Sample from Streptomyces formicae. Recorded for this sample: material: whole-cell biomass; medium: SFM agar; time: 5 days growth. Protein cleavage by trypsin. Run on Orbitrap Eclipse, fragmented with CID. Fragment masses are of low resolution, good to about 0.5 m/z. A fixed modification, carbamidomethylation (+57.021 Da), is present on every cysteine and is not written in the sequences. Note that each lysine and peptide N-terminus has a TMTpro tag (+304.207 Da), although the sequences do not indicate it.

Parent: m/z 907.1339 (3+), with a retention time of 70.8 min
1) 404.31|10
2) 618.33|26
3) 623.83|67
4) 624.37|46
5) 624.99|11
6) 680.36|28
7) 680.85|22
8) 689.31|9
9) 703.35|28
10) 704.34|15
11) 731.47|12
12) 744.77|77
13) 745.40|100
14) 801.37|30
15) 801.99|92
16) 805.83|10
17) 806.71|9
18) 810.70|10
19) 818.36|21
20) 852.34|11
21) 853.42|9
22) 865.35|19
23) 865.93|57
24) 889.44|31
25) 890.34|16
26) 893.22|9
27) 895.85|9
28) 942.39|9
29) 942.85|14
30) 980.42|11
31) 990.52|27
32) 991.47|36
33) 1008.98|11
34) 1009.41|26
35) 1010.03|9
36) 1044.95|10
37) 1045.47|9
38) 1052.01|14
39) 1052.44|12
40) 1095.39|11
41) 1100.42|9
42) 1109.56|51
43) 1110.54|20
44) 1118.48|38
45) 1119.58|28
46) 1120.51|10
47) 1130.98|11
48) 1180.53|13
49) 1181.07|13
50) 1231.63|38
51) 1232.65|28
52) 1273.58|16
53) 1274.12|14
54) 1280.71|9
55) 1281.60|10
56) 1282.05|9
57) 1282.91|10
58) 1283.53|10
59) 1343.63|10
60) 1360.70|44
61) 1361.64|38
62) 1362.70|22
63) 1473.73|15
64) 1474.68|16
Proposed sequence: VVDAYGAEHLEIQTADATAVADR (confidence 0.99)
Cleavages seen: 15 of 22 | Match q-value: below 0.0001 | From protein: Histidinol dehydrogenase (hisD, A0A291Q5H6) | Species: Streptomyces formicae | Residues whose order the peaks leave open: V2-D3, G6-A7, A17-D22
Explained peaks:
404.31 b1
618.33 b3
623.83 b9^2
680.36 b10^2
689.31 b4
703.35 y7
704.34 y7+i
744.77 b11^2
801.37 b12^2
805.83 y15^2
818.36 y8
852.34 b5
865.93 b13^2
889.44 y9
890.34 y9+i
980.42 b7
990.52 y10
1008.98 b16^2
1052.01 y20^2
1109.56 b8
1110.54 b8+i
1118.48 y11
1119.58 y11+i
1231.63 y12
1232.65 y12+i
1273.58 b22^2
1343.63 y13-NH3
1360.70 y13
1361.64 y13+i
1473.73 y14
1474.68 y14+i